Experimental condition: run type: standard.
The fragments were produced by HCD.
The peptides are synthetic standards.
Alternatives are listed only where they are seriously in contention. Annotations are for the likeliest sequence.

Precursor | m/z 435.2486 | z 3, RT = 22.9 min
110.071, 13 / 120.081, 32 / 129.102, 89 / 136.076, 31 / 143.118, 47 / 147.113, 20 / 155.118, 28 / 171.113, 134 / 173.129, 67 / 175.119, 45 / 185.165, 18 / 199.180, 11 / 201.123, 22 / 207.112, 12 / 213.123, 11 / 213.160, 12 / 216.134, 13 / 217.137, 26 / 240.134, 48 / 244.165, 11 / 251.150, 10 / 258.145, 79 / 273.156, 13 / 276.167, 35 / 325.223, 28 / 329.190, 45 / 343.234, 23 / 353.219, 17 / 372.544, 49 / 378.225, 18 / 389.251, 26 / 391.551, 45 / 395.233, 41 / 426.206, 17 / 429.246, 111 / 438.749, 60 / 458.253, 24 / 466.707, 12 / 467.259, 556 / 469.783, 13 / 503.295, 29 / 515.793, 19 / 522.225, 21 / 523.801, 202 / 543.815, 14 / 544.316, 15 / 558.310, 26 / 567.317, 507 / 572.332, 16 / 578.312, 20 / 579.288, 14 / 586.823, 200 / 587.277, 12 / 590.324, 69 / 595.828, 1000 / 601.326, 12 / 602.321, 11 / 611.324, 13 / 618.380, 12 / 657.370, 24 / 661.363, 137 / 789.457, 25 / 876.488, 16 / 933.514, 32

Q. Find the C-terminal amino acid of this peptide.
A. That is arginine (R).

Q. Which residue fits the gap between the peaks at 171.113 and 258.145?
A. A difference of 87.032 is observed; it matches serine (S), residue mass 87.032.

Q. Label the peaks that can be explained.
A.
175.119	y(1)
276.167	y(2)
389.251	y(3)
503.295	y(4)
590.324	y(5)
661.363	y(6)
789.457	y(7)
395.233	y(7)(2+)
876.488	y(8)
438.749	y(8)(2+)
933.514	y(9)
467.259	y(9)(2+)
523.801	y(10)(2+)
567.317	y(11)(2+)
595.828	y(12)(2+)
171.113	b(2)
258.145	b(3)
458.253	b(10)(2+)
558.310	y(11)-H2O(2+)
586.823	y(12)-H2O(2+)
240.134	b(3)-H2O
353.219	b(4)-H2O
143.118	a(2)
429.246	p-H2O(3+)
173.129	internal SL-CO
201.123	internal SL
216.134	internal SK
273.156	internal GSK

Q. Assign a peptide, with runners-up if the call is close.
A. LGSLGSKASNLTR
Est. probability: 99%

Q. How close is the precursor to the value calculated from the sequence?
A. theoretical_mz=435.2491; error=-1.2 ppm.